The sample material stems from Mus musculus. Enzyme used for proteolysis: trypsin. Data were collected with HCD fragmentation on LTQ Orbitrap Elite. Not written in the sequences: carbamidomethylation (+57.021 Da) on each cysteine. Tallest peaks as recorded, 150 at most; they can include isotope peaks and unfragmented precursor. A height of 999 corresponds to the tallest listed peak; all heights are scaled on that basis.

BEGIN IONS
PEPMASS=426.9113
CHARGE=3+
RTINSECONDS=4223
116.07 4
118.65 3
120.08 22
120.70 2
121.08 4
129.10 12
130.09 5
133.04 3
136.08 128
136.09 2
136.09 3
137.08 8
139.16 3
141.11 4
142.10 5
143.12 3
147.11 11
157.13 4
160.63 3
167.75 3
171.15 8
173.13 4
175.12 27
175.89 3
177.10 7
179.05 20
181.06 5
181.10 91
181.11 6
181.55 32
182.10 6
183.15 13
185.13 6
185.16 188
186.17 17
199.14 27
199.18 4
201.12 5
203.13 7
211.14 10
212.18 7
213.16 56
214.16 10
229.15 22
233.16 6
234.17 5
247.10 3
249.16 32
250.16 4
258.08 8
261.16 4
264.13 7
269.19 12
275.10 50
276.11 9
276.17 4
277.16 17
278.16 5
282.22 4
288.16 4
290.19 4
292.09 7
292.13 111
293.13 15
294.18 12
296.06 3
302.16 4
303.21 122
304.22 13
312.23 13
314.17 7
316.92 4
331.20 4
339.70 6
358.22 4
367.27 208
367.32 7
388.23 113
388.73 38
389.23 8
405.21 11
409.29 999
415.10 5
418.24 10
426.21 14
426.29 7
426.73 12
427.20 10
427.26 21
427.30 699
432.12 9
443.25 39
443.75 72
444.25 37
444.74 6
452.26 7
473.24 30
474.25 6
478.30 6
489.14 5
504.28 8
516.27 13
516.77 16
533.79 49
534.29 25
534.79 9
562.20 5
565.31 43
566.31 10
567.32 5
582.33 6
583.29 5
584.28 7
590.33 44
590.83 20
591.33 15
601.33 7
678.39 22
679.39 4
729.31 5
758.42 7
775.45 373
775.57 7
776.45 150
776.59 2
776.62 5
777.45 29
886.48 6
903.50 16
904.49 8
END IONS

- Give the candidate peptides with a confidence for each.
    VLYQPLFDKR [confident, 99%]

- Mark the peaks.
  Imm-F (120.08); Imm-F iso1 (121.08); Imm-Y (136.08); Imm-Y iso1 (137.08); y_1+ (175.12); internal PL-CO (183.15); a_2+ (185.16); a_2+ iso1 (186.17); internal PL (211.14); b_2+ (213.16); b_2+ iso1 (214.16); internal LY-CO (249.16); internal LY-CO iso1 (250.16); internal YQ-CO (264.13); internal LY (277.16); internal LY iso1 (278.16); internal YQ (292.13); internal YQ iso1 (293.13); y_2+ (303.21); y_2+ iso1 (304.22); y_5++ (339.70); b_3-H2O+ (358.22); y_6++ (388.23); y_6++ iso1 (388.73); y_6++ iso2 (389.23); internal LYQ (405.21); y_3+ (418.24); y_7-H2O++ (443.25); y_7-NH3++ (443.75); y_7-NH3++ iso1 (444.25); y_7-NH3++ iso2 (444.74); y_7++ (452.26); internal PLFD (473.24); internal PLFD iso1 (474.25); b_4+ (504.28); y_8++ (533.79); y_8++ iso1 (534.29); y_8++ iso2 (534.79); y_4+ (565.31); y_4+ iso1 (566.31); y_4+ iso2 (567.32); y_9++ (590.33); y_9++ iso1 (590.83); y_9++ iso2 (591.33); b_5+ (601.33); y_5+ (678.39); y_5+ iso1 (679.39); y_6-NH3+ (758.42); y_6+ (775.45); y_6+ iso1 (776.45); y_6+ iso2 (777.45); y_7-NH3+ (886.48); y_7+ (903.50)

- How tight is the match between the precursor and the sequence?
  The error is -0.9 ppm relative to the theoretical m/z of 426.9117.